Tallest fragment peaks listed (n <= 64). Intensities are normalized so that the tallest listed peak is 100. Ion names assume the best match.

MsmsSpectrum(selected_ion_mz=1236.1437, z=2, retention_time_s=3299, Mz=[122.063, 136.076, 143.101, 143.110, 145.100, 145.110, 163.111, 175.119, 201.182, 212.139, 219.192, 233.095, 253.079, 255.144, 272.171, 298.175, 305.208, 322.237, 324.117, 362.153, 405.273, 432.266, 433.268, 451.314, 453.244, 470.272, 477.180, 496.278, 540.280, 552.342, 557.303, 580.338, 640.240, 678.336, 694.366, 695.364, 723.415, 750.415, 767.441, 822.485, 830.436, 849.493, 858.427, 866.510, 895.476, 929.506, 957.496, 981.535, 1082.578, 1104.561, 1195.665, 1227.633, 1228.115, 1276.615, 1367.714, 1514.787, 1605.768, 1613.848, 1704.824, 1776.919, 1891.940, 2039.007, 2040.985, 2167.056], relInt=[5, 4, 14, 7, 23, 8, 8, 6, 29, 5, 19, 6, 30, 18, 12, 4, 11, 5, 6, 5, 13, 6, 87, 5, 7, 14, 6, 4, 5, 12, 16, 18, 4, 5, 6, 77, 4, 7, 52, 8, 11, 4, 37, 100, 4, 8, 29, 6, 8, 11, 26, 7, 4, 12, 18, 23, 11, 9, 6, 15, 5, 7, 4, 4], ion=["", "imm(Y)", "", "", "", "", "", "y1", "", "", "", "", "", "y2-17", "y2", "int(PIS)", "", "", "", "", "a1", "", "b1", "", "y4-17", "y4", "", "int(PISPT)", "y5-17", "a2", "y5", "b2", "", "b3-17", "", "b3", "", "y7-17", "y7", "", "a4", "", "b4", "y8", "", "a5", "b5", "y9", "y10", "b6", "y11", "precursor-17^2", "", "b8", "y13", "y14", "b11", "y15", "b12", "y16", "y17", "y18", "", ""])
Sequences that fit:
* (+304.21)-QFDYVFGDLTDVPISPTPR [confident, 99%]
Formula: C107[13C]7H171N26[15N]O34
Calculated mass: 2470.2687 Da
Error: +1.7 ppm
Order not fixed by the main ion series: G7-D8, P13-I14, P16-T17

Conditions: Species: Penaeus vannamei. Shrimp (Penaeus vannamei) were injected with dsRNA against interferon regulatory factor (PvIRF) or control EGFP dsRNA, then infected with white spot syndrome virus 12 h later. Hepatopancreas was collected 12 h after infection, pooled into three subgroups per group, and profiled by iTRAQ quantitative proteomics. Sample details: material: hepatopancreas; treatment: white spot syndrome virus infection; time: 12 h post infection. Digestion was done with trypsin. The peptides were measured on Q Exactive HF.